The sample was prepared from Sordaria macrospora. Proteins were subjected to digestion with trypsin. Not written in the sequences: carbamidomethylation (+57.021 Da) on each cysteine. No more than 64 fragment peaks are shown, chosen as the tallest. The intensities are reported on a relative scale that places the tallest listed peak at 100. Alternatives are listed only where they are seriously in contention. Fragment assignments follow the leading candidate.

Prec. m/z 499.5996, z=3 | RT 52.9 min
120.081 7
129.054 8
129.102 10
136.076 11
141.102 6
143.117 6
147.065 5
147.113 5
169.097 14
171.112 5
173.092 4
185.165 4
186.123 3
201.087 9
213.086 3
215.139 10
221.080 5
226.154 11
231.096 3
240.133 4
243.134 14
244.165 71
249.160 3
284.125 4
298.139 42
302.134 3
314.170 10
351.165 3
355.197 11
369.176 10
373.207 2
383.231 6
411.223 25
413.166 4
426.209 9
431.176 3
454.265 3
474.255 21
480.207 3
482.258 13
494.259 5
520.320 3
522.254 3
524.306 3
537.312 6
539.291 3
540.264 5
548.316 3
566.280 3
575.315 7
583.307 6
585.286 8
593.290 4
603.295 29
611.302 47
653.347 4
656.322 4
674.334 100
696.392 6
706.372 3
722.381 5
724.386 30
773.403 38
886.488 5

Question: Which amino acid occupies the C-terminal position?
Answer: It is lysine (K).

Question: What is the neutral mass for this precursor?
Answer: Mass (neutral) 1495.777 Da, computed as (m/z − 1.00728) × 3.

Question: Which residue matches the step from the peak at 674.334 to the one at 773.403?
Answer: Measured gap 99.069 versus residue mass 99.068: a match to valine (V).

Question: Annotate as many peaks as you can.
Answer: 147.113 = y1 +K; 244.165 = y2 +P; 373.207 = y3 +E; 474.255 = y4 +T; 603.295 = y5 +E; 674.334 = y6 +A; 773.403 = y7 +V; 886.488 = y8 +I; 243.134 = b2 +LE; 314.170 = b3 +A; 411.223 = b4 +P; 482.258 = b5 +A; 611.302 = b6 +E; 724.386 = b7 +I; 129.102 = y1-H2O; 226.154 = y2-H2O; 355.197 = y3-H2O; 585.286 = y5-H2O; 656.322 = y6-H2O; 583.307 = y11-H2O++; 593.290 = b6-H2O; 706.372 = b7-H2O; 215.139 = a2; 383.231 = a4; 454.265 = a5; 696.392 = a7; 141.102 = int AP-CO; 143.117 = int VA-CO; 169.097 = int AP; 171.112 = int VA; 173.092 = int EA-CO; 201.087 = int EA; 213.086 = int ET-H2O; 231.096 = int ET; 240.133 = int APA; 284.125 = int AET-H2O; 298.139 = int EAP; 302.134 = int AET; 369.176 = int EAPA; 431.176 = int AETE

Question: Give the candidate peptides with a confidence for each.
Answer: LEAPAEIVAETEPK
Reliability: 99%
Lower-ranked matches: none found